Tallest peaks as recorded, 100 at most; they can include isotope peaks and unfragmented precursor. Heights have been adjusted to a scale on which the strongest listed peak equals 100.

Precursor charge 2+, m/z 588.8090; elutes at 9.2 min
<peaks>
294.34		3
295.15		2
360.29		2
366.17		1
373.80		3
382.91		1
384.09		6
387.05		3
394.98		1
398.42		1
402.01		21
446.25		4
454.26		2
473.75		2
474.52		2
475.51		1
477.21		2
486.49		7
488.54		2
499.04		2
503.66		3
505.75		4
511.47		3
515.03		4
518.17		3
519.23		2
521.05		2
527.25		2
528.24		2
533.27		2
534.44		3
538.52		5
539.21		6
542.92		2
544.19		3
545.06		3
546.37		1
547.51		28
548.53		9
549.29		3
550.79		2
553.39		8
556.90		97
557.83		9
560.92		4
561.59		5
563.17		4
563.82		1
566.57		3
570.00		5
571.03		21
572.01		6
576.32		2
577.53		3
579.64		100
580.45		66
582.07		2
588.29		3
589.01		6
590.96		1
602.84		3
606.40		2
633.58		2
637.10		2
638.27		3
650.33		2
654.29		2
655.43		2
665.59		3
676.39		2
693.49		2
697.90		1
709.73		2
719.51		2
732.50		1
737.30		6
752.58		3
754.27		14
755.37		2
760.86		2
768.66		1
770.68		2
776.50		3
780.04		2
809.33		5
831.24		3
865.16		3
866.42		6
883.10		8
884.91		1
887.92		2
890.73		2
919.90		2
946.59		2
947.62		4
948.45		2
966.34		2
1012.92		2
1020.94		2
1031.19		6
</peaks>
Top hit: QLREAGVEM[Oxidation]K
Confidence: 90%
Modifications: oxidation on M9
Precursor error: +5.6 ppm
Bond coverage: 1 of 9
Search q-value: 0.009
Protein: Large ribosomal subunit protein uL10 (rplJ, A0A2T5IJD6)
Neutral mass: 1175.603 Da
Peak labels: precursor-H2O 2+ = 579.64; b7 = 754.27; b8-NH3 = 866.42; b7-NH3 = 737.30; b6-NH3 = 638.27; b7 M+1 = 755.37

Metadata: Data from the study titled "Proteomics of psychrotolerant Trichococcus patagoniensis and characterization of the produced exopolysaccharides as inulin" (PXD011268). Taxonomy: Trichococcus patagoniensis. Experimental condition: strain: DSM 18806T; material: cells; treatment: growth at 30 °C; extract: French press lysate, in-gel tryptic digest; fraction: gel slice d. Enzyme: trypsin. Note that the data were acquired on LTQ Orbitrap with CID fragmentation. Fragment tolerance: 0.5 m/z.